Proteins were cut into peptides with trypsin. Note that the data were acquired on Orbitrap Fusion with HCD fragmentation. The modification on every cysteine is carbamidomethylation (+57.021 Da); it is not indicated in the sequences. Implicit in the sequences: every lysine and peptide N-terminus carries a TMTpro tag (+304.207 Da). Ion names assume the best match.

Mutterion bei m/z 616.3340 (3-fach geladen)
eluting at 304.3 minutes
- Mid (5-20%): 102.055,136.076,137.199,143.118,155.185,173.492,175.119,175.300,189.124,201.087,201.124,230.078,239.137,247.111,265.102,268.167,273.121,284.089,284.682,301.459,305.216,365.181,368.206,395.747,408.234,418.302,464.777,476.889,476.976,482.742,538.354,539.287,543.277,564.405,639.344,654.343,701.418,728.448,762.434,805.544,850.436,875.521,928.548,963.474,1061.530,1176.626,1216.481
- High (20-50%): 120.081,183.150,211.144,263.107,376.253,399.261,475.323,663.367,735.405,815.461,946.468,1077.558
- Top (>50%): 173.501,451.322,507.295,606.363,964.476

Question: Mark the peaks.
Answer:
y2 189.124
y4 399.261
b1 376.253
b2 507.295
b3 606.363
b4 735.405
b5 850.436
b7 964.476
b8 1077.558
b9 1176.626
y7-NH3 654.343
b7-H2O 946.468
N(+0.98)GG internal 230.078
PLG internal 268.167
TGN internal 273.121
imm. E 102.055
tag ion 305.216

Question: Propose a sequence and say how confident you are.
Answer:
* AMVEN(+0.98)GGLVTGNPLGI (99%)